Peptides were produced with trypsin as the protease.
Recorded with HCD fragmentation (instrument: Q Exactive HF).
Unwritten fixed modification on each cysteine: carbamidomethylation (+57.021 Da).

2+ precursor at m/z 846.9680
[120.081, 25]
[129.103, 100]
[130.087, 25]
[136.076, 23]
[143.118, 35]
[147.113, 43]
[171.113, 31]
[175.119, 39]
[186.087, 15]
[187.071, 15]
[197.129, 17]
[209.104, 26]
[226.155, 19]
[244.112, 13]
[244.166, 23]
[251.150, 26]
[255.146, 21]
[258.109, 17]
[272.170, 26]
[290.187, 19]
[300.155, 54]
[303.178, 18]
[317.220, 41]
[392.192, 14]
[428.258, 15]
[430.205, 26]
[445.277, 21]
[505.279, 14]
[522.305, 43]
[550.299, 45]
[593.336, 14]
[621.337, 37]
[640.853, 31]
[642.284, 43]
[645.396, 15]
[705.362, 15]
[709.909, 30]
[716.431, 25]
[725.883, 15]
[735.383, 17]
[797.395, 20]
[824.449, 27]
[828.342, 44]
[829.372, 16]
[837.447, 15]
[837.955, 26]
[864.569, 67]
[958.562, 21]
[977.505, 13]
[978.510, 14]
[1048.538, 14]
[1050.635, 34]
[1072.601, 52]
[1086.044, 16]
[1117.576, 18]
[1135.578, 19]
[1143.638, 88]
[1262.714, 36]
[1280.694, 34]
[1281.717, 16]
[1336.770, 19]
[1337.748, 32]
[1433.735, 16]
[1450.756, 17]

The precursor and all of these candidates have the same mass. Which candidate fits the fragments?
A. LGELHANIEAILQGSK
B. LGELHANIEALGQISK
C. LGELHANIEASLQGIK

C fits best.

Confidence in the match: 99%
Marked peaks: 129.103 y1-H2O, 130.087 y1-NH3, 143.118 a2, 147.113 y1, 171.113 b2, 186.087 int(AN), 187.071 int(GE), 209.104 int(HA), 251.150 int(LH), 300.155 b3, 317.220 y3, 445.277 y4, 522.305 a5, 550.299 b5, 621.337 b6, 640.853 y12++, 645.396 y6, 716.431 y7, 735.383 b7, 837.955 precursor-H2O++, 958.562 y9, 977.505 b9, 978.510 b9 iso1, 1048.538 b10, 1072.601 y10, 1117.576 b11-H2O, 1135.578 b11, 1143.638 y11, 1280.694 y12, 1433.735 b14